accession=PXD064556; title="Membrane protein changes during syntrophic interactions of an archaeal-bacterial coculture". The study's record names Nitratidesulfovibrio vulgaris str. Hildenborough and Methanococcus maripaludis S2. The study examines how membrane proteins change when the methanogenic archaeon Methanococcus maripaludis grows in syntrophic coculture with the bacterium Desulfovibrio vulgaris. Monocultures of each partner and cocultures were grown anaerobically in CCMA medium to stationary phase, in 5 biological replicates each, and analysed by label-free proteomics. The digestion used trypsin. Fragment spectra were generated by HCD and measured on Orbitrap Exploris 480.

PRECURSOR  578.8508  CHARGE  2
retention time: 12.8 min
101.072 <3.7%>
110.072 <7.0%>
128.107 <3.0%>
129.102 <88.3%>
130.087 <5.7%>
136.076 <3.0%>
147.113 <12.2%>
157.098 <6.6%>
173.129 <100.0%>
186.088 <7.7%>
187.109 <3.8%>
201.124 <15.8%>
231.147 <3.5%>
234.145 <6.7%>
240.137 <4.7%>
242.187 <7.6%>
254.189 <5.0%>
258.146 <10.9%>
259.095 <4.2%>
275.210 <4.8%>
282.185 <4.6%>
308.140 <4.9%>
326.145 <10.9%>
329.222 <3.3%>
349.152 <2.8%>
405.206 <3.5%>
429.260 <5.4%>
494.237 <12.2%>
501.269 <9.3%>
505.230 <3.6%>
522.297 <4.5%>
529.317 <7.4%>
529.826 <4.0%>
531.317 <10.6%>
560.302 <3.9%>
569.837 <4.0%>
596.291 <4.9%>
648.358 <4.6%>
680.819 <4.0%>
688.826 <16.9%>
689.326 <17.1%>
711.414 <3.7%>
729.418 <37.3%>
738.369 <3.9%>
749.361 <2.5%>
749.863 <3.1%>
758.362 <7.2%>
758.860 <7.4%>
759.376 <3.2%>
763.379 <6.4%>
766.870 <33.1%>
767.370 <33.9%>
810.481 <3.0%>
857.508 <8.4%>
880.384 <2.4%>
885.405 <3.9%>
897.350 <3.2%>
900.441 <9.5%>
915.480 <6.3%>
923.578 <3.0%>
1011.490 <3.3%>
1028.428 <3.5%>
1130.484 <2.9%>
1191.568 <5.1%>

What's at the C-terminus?
Lysine, i.e. K.

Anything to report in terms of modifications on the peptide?
The answer is no.

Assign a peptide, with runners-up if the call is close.
VSIKPTPSISK
Match confidence: 0.99
Lower-ranked matches: nothing close

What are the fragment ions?
147.113: y1
234.145: y2
531.317: y5
729.418: y7
857.508: y8
429.260: y8²⁺
529.317: y10²⁺
187.109: b2
810.481: b8
129.102: y1-H2O
130.087: y1-NH3
329.222: y3-H2O
711.414: y7-H2O
282.185: b3-H2O
Apparently also in the isolation window: SIGVGQYQHDMNQKK (3+, m/z 578.29): b2 201.124, b3 258.146, y2 275.210, y6 763.379, y7 900.441, y9 1191.568